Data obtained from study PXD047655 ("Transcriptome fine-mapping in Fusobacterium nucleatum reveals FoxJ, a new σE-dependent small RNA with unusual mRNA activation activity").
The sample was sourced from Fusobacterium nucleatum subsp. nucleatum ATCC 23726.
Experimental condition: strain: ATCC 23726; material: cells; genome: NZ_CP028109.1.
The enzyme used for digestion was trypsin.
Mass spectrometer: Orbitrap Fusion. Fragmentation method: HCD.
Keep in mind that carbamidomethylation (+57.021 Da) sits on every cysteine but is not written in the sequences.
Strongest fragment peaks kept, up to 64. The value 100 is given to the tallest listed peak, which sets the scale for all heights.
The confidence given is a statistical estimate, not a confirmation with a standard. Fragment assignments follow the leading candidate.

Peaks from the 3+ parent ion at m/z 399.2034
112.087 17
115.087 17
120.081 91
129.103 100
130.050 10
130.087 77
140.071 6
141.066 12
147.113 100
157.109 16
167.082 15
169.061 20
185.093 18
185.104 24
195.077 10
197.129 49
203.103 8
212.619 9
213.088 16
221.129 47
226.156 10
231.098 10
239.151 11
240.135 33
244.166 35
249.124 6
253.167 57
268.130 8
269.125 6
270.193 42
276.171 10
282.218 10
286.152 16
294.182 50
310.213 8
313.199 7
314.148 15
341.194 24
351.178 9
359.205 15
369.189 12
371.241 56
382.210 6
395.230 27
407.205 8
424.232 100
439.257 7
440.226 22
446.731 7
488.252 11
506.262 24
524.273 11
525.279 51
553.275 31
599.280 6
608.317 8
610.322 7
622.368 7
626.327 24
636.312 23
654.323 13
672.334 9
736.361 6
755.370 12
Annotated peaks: 147.113: y1+ +K | 294.182: y2+ +F | 395.230: y3+ +T | 524.273: y4+ +E | 672.334: b6+ | 129.103: y1-H2O+ | 130.087: y1-NH3+ | 276.171: y2-H2O+ | 506.262: y4-H2O+ | 446.731: y7-H2O++ | 169.061: b2-H2O+ | 268.130: b3-H2O+ | 424.232: b4-H2O+ | 212.619: b4-H2O++ | 553.275: b5-H2O+ | 654.323: b6-H2O+ | 313.199: internal-GVR | 112.087: immonium R-NH3 | 120.081: immonium F
Interpretation: EGVRETETFK - 90%
Calculated mass: 1194.5881 Da | Explained intensity: 46% | Source protein: Alkaline shock response membrane anchor protein AmaP (HMPREF0397_1888, D5RFA3) | Position in protein: 179-188 | Species: Fusobacterium nucleatum | Measured neutral mass: 1194.588 Da | Residues whose order the peaks leave open: E1-T6